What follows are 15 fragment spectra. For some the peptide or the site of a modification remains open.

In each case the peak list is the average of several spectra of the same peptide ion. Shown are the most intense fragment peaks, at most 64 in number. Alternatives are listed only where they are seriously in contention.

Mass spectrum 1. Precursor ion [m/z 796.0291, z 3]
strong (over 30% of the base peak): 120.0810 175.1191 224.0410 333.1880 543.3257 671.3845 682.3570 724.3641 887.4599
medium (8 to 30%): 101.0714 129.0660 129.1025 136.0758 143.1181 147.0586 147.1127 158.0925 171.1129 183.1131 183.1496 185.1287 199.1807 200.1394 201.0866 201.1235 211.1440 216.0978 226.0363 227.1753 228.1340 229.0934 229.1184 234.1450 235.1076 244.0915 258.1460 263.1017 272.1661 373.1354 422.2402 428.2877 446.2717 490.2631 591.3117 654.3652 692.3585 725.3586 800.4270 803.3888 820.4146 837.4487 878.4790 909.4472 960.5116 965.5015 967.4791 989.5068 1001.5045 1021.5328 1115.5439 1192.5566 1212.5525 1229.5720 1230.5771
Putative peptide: [Propionamide]-SGIGWTGSGGEQQCFQTTGAQSK [high, 90%]
Fragment annotation: 101.0714 = immonium Q, 120.0810 = immonium F, 129.1025 = y1-H2O, 147.1127 = y1, 216.0978 = b2, 234.1450 = y2, 490.2631 = y5, 591.3117 = y6, 692.3585 = y7, 803.3888 = y8-NH3, 820.4146 = y8, 967.4791 = y9

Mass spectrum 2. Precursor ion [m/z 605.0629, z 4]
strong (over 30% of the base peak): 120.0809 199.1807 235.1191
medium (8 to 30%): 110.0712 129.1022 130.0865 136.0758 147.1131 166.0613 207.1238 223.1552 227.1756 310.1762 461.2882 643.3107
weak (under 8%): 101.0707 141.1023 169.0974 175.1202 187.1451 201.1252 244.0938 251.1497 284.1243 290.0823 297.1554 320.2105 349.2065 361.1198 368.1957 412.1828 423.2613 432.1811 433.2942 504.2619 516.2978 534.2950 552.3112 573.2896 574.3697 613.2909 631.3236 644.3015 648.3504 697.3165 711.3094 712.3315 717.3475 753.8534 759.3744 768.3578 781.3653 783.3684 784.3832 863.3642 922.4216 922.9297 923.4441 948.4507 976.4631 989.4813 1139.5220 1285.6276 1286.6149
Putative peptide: LLPHIPADQFPAQALAC[Carbamidomethyl]ELYK and a sodium ion in place of a proton (+21.982 Da), position not fixed by the fragments [very high, 99%]
Fragment annotation: 101.0707 = immonium Q, 110.0712 = immonium H, 120.0809 = immonium F, 129.1022 = y1-H2O, 130.0865 = y1-NH3, 136.0758 = immonium Y, 147.1131 = y1, 199.1807 = a2, 227.1756 = b2, 297.1554 = internal PAQ, 310.1762 = y2, 361.1198 = internal AC[Carbamidomethyl]E, 368.1957 = internal PAQA, 423.2613 = y3, 433.2942 = a4, 461.2882 = b4, 504.2619 = b9++, 516.2978 = internal PHIPA, 534.2950 = y4-H2O, 552.3112 = y4, 574.3697 = b5, 712.3315 = y5, 783.3684 = y6, 784.3832 = y6 isotope, 922.4216 = y16++, 922.9297 = y16++ isotope, 923.4441 = y16++ 2nd isotope

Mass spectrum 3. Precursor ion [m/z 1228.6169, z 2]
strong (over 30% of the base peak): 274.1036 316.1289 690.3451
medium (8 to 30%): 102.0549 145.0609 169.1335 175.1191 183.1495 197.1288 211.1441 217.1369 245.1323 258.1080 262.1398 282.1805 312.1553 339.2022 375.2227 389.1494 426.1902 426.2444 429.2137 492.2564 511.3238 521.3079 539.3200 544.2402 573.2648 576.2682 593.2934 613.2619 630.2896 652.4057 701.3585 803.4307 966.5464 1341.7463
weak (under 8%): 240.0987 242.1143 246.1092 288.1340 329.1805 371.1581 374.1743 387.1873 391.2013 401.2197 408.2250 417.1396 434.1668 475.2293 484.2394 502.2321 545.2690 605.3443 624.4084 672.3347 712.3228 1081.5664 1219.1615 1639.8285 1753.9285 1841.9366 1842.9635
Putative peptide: LMEQITTSDELIDF[Deamidated]LTLPGYR [high, 90%]
Fragment annotation: 102.0549 = immonium E, 175.1191 = y1, 217.1369 = a2, 245.1323 = b2, 374.1743 = b3, 475.2293 = y4-NH3, 492.2564 = y4, 502.2321 = b4, 605.3443 = y5, 1639.8285 = y14, 1841.9366 = y16, 1842.9635 = y16 isotope

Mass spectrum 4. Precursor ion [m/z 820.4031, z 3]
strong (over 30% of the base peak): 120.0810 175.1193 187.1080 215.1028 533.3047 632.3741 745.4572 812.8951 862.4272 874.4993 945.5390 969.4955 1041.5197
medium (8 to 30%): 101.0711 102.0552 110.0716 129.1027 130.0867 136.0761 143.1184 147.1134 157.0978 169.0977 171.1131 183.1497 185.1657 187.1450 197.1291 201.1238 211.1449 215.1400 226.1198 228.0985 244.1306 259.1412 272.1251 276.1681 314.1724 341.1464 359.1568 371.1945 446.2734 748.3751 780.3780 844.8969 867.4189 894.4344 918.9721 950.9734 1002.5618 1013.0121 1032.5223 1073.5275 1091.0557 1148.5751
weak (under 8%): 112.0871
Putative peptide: VDVGSTLVESAGETM[Oxidation]AEIVSAVTR with a sodium ion in place of a proton (+21.982 Da) (unlocalised) [very high, 99%]
Fragment annotation: 102.0552 = immonium E, 112.0871 = immonium R-NH3, 129.1027 = internal VG-CO, 143.1184 = internal AV-CO, 157.0978 = internal VG, 171.1131 = internal AV, 175.1193 = y1, 187.1080 = a2, 187.1450 = internal TL-CO, 197.1291 = internal TL-H2O, 201.1238 = internal VT, 215.1028 = b2, 215.1400 = internal TL, 226.1198 = internal VGS-H2O, 244.1306 = internal VGS, 259.1412 = y2-NH3, 272.1251 = internal DVG, 276.1681 = y2, 314.1724 = b3, 359.1568 = internal DVGS, 371.1945 = b4, 446.2734 = y4, 533.3047 = y5, 632.3741 = y6, 745.4572 = y7, 748.3751 = y15-CH4SO++, 780.3780 = y15++, 812.8951 = y16-CH4SO++, 844.8969 = y16++, 862.4272 = y17-CH4SO++, 874.4993 = y8, 894.4344 = y17++, 918.9721 = y18-CH4SO++, 945.5390 = y9, 950.9734 = y18++, 969.4955 = b10-H2O, 1041.5197 = y21-CH4SO++, 1073.5275 = y21++

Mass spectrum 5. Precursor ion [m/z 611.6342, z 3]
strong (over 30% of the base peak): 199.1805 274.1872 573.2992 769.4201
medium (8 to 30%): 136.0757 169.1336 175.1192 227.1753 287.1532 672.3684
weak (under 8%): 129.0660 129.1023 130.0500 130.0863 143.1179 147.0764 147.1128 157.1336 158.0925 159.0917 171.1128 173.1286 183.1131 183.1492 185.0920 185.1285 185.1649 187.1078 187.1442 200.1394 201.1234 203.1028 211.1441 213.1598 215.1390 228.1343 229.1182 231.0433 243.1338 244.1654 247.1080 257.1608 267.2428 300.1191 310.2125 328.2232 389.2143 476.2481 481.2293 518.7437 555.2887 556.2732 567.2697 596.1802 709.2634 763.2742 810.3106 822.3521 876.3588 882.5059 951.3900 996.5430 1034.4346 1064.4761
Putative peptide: LLTTC[Glutathione]NIPVPSDVR [very high, 99%]
Fragment annotation: 158.0925 = y1-NH3, 175.1192 = y1, 183.1492 = internal IP-CO, 185.0920 = internal PS, 187.1442 = internal LT-CO, 199.1805 = a2, 200.1394 = internal NI-CO, 203.1028 = internal TT, 211.1441 = internal IP, 215.1390 = internal LT, 227.1753 = b2, 228.1343 = internal NI, 257.1608 = y2-NH3, 274.1872 = y2, 287.1532 = y5++, 300.1191 = internal PSD, 310.2125 = b3-H2O, 328.2232 = b3, 389.2143 = y3, 476.2481 = y4, 555.2887 = y5-H2O, 556.2732 = y5-NH3, 573.2992 = y5, 672.3684 = y6, 769.4201 = y7, 882.5059 = y8, 951.3900 = b6, 996.5430 = y9, 1064.4761 = b7

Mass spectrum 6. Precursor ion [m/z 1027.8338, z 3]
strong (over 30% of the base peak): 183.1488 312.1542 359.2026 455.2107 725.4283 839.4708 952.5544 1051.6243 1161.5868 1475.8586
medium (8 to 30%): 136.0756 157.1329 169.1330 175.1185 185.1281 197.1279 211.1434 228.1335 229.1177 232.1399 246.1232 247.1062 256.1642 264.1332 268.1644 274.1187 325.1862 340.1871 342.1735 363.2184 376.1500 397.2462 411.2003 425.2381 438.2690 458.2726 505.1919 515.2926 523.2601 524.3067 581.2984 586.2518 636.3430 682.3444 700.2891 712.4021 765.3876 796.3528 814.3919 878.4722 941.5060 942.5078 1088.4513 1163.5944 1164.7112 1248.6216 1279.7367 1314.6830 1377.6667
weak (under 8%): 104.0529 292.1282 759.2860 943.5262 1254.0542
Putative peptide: AIAAGASAVM[Oxidation]VGSMLAGTEESPGEIELYQGR [moderate, 70%] or [Propionamide]-IAAGASAVMVGSM[Oxidation]LAGTEESPGEIELYQGR [very low, 15%]
Different peptides fit this precursor.
Fragment annotation for the first candidate: 104.0529 = immonium M, 136.0756 = immonium Y, 157.1329 = a2, 175.1185 = y1, 185.1281 = b2, 232.1399 = y2, 256.1642 = b3, 523.2601 = y4, 581.2984 = y10++, 636.3430 = y5, 712.4021 = b9, 765.3876 = y6, 878.4722 = y7, 1161.5868 = y10, 1248.6216 = y11, 1377.6667 = y12

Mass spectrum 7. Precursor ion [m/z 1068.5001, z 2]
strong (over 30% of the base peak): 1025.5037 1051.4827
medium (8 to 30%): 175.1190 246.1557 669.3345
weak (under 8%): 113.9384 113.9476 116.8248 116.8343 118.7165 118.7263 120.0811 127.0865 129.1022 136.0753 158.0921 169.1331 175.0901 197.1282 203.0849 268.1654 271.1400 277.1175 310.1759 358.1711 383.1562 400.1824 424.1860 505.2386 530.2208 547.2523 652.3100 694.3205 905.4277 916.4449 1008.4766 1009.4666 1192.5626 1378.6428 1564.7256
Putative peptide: AMTPVAWWM[Carboxy]LHEETVYK [low, 60%]
Fragment annotation: 129.1022 = y1-H2O, 136.0753 = immonium Y, 175.0901 = a2, 203.0849 = b2, 310.1759 = y2, 905.4277 = y7

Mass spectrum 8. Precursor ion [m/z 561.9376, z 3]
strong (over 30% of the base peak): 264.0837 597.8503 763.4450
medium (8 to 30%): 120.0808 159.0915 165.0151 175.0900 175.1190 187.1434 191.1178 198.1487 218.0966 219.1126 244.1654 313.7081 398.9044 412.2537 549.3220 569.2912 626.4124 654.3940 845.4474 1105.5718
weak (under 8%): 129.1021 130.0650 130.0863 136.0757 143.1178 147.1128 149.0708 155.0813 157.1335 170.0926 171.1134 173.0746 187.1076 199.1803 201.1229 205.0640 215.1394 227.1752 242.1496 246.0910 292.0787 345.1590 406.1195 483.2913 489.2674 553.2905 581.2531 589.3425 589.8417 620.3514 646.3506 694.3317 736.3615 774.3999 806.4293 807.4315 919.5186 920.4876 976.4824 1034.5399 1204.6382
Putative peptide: C[Oxidation]V[Oxidation]NMVADLWHAPAPK [very high, 99%]
Fragment annotation: 129.1021 = y1-H2O, 130.0863 = y1-NH3, 147.1128 = y1, 159.0915 = immonium W, 242.1496 = y5++, 244.1654 = y2, 412.2537 = y4, 483.2913 = y5, 553.2905 = y10++, 620.3514 = y6, 806.4293 = y7, 919.5186 = y8, 1034.5399 = y9, 1105.5718 = y10, 1204.6382 = y11

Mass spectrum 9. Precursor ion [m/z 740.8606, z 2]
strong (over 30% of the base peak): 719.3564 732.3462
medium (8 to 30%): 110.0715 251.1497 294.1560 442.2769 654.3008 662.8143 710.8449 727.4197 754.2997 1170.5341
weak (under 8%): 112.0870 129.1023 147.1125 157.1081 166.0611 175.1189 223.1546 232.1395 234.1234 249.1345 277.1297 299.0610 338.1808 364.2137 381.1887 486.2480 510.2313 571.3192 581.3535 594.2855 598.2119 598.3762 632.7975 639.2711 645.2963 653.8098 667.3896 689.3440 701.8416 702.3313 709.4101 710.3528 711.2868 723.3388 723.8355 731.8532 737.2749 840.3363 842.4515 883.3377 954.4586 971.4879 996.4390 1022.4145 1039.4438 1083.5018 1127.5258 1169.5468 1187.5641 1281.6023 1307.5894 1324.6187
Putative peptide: [Carbamyl]-IHSEEDERPIGR [very high, 99%]
Fragment annotation: 110.0715 = immonium H, 112.0870 = immonium R-NH3, 129.1023 = a1, 157.1081 = y1-H2O, 175.1189 = y1, 232.1395 = y2, 294.1560 = b2, 364.2137 = y6++, 381.1887 = b3, 442.2769 = y4, 486.2480 = y8++, 510.2313 = b4, 581.3535 = y5-NH3, 594.2855 = y10++, 598.3762 = y5, 639.2711 = b5, 645.2963 = b11-NH3++, 653.8098 = b11++, 654.3008 = y11-NH3++, 662.8143 = y11++, 709.4101 = y6-H2O, 727.4197 = y6, 731.8532 = prec-H2O++, 732.3462 = prec-NH3++, 754.2997 = b6, 842.4515 = y7, 883.3377 = b7, 954.4586 = y8-NH3, 971.4879 = y8, 1022.4145 = b8-NH3, 1039.4438 = b8, 1083.5018 = y9-NH3, 1169.5468 = y10-H2O, 1170.5341 = y10-NH3, 1187.5641 = y10, 1307.5894 = y11-NH3, 1324.6187 = y11

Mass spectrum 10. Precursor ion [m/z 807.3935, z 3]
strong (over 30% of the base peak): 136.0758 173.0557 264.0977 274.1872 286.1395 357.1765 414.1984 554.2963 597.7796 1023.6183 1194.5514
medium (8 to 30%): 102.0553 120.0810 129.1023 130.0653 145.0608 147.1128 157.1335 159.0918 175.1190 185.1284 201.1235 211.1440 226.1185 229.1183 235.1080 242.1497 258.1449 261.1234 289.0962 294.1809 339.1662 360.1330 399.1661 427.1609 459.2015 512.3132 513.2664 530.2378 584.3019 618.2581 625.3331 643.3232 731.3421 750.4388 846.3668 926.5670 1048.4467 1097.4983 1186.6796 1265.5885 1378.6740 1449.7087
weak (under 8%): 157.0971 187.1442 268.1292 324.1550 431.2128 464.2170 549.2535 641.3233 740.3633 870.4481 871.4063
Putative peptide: [Carbamyl]-ELAGVAGC[Carbamidomethyl]AVAIAPPEMYIDMAK [very high, 99%]
Fragment annotation: 102.0553 = immonium E, 129.1023 = y1-H2O, 136.0758 = immonium Y, 145.0608 = a1, 147.1128 = y1, 157.0971 = internal GV, 157.1335 = internal LA-CO, 173.0557 = b1, 185.1284 = internal LA, 201.1235 = y2-NH3, 229.1183 = internal ID, 242.1497 = internal LAG, 258.1449 = a2, 268.1292 = b2-H2O, 286.1395 = b2, 289.0962 = internal AGC[Carbamidomethyl], 324.1550 = internal PPE, 339.1662 = b3-H2O, 357.1765 = b3, 360.1330 = internal AGC[Carbamidomethyl]A, 414.1984 = b4, 464.2170 = y4, 513.2664 = b5, 549.2535 = y9++, 584.3019 = b6, 597.7796 = y10++, 618.2581 = internal PPEMY, 641.3233 = b7, 731.3421 = internal PPEMYI, 740.3633 = y6, 871.4063 = y7, 1097.4983 = y9, 1194.5514 = y10, 1265.5885 = y11, 1378.6740 = y12, 1449.7087 = y13

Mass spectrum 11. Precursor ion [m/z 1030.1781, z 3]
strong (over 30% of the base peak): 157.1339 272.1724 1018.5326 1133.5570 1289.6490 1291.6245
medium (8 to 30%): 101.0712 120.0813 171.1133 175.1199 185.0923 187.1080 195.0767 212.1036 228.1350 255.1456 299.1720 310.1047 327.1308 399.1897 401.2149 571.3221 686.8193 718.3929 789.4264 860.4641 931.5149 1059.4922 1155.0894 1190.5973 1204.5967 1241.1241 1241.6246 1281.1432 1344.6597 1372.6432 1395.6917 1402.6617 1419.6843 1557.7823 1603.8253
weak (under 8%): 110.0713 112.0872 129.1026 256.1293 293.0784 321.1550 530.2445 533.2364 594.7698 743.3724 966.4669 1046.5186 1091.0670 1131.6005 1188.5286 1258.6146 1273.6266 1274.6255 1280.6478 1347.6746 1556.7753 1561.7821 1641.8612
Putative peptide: AINPDPTAEQLAEIAIQSADSAAAFGIEPR with a sodium ion in place of a proton (+21.982 Da) (unlocalised) [very high, 99%]
Fragment annotation: 101.0712 = immonium Q, 112.0872 = immonium R-NH3, 120.0813 = immonium F, 157.1339 = a2, 171.1133 = internal GI, 175.1199 = y1, 212.1036 = internal NP, 228.1350 = internal IN, 255.1456 = y2-NH3, 272.1724 = y2, 299.1720 = b3, 327.1308 = internal NPD, 401.2149 = y3, 571.3221 = y5, 718.3929 = y6, 789.4264 = y7, 860.4641 = y8, 931.5149 = y9, 1018.5326 = y10, 1059.4922 = b10, 1133.5570 = y11, 1155.0894 = y22++, 1190.5973 = y23++, 1204.5967 = y12, 1241.1241 = y24++, 1241.6246 = y24++ isotope, 1273.6266 = y13-H2O, 1274.6255 = y13-NH3, 1280.6478 = y25-H2O++, 1281.1432 = y25-NH3++, 1289.6490 = y25++, 1291.6245 = y13, 1344.6597 = a13, 1372.6432 = b13, 1395.6917 = y27++, 1402.6617 = y14-NH3, 1419.6843 = y14, 1556.7753 = b15, 1557.7823 = b15 isotope, 1603.8253 = y16

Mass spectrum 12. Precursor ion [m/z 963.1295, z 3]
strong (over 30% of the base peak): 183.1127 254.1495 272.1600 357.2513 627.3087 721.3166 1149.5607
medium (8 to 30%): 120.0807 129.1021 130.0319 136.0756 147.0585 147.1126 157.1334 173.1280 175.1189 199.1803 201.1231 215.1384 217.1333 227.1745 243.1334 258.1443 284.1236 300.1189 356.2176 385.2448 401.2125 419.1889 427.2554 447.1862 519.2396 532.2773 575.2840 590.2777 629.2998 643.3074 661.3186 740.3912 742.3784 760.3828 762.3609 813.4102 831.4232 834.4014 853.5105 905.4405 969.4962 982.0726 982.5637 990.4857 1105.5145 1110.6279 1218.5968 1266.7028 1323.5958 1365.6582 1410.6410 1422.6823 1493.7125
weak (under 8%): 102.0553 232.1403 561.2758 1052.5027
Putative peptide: VTAIPSDFITVASTESC[Oxidation]PFAIMANEEK [high, 90%]
Fragment annotation: 102.0553 = immonium E, 120.0807 = immonium F, 129.1021 = y1-H2O, 147.1126 = y1, 173.1280 = a2, 183.1127 = b2-H2O, 201.1231 = b2, 215.1384 = internal IT, 254.1495 = b3-H2O, 258.1443 = y2-H2O, 272.1600 = b3, 300.1189 = internal PSD, 357.2513 = a4, 385.2448 = b4, 447.1862 = internal PSDF, 519.2396 = y4, 575.2840 = y10++, 590.2777 = y5, 661.3186 = internal PSDFIT, 721.3166 = y6, 813.4102 = b8-H2O, 831.4232 = b8, 834.4014 = y7, 905.4405 = y8, 1052.5027 = y9, 1149.5607 = y10

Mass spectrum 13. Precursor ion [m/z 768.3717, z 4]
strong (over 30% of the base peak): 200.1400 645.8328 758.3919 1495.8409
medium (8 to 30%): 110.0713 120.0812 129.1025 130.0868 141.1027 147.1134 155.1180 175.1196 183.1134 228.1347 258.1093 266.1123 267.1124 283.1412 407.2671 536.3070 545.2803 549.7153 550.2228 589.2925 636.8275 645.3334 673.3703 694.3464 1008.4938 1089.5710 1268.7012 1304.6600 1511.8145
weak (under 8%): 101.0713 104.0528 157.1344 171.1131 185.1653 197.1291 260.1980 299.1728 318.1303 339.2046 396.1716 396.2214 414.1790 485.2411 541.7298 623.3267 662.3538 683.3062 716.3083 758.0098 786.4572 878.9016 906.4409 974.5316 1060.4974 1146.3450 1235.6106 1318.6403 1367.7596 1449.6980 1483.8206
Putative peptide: NIADAVNSVLTDTIADMSQDTSIHEFIK with a sodium ion in place of a proton (+21.982 Da); the site is not settled [high, 90%]
Fragment annotation: 101.0713 = immonium Q, 104.0528 = immonium M, 110.0713 = immonium H, 120.0812 = immonium F, 129.1025 = y1-H2O, 130.0868 = y1-NH3, 147.1134 = y1, 200.1400 = a2, 228.1347 = b2, 258.1093 = internal ADA, 260.1980 = y2, 299.1728 = b3, 318.1303 = internal TDT, 396.1716 = internal HEF-H2O, 407.2671 = y3, 414.1790 = internal HEF, 485.2411 = b5, 536.3070 = y4, 545.2803 = y9++, 673.3703 = y5, 786.4572 = y6, 878.9016 = y15++, 974.5316 = y8, 1089.5710 = y9, 1304.6600 = y11

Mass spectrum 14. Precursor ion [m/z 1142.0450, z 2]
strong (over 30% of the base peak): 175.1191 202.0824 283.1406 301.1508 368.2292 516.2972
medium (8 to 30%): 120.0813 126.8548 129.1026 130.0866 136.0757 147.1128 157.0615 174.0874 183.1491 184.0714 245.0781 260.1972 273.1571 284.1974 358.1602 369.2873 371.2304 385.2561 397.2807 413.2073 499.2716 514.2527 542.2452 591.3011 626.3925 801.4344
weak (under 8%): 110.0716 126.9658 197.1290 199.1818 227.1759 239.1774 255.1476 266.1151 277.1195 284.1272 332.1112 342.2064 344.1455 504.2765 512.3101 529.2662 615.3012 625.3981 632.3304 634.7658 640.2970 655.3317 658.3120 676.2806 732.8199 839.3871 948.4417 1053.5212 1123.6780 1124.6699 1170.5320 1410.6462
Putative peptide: NSVIDEVVVC[Carbamidomethyl]DTIPLSDEIK and a potassium ion in place of a proton (+37.956 Da), position not fixed by the fragments [high, 90%]
Fragment annotation: 129.1026 = y1-H2O, 130.0866 = y1-NH3, 147.1128 = y1, 174.0874 = a2, 184.0714 = b2-H2O, 202.0824 = b2, 260.1972 = y2, 273.1571 = a3, 283.1406 = b3-H2O, 284.1272 = b3-NH3, 301.1508 = b3, 344.1455 = internal DEV, 358.1602 = internal IDE, 413.2073 = internal PLSD, 529.2662 = b5, 640.2970 = b6-H2O, 839.3871 = y7, 1053.5212 = y9

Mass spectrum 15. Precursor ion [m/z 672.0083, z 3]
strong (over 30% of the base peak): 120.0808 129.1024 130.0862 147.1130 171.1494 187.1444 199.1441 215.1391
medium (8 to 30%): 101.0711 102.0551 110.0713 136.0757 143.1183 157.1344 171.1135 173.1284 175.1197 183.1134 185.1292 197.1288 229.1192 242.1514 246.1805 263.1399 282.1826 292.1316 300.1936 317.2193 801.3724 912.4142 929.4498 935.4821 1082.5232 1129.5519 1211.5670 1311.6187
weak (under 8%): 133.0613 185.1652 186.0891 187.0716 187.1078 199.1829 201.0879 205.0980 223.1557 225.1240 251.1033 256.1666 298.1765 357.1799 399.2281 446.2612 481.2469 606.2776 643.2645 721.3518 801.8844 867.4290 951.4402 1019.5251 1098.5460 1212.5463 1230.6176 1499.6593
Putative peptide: VVTLSGFVESQAQAEEAVK with a sodium ion in place of a proton (+21.982 Da); the site is not settled [very high, 99%]
Fragment annotation: 101.0711 = immonium Q, 102.0551 = immonium E, 120.0808 = immonium F, 129.1024 = y1-H2O, 130.0862 = y1-NH3, 143.1183 = internal AV-CO, 147.1130 = y1, 171.1135 = internal AV, 171.1494 = a2, 187.1444 = internal TL-CO, 197.1288 = internal TL-H2O, 199.1441 = b2, 201.0879 = internal EA, 205.0980 = internal GF, 215.1391 = internal TL, 229.1192 = internal VE, 246.1805 = y2, 282.1826 = b3-H2O, 292.1316 = internal SGF, 300.1936 = b3, 317.2193 = y3, 446.2612 = y4, 606.2776 = y11++, 801.3724 = y15++, 801.8844 = y15++ isotope, 867.4290 = y8, 1019.5251 = b10, 1082.5232 = y10, 1211.5670 = y11

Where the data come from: Species sampled: Escherichia coli. The spectra were recorded with HCD fragmentation.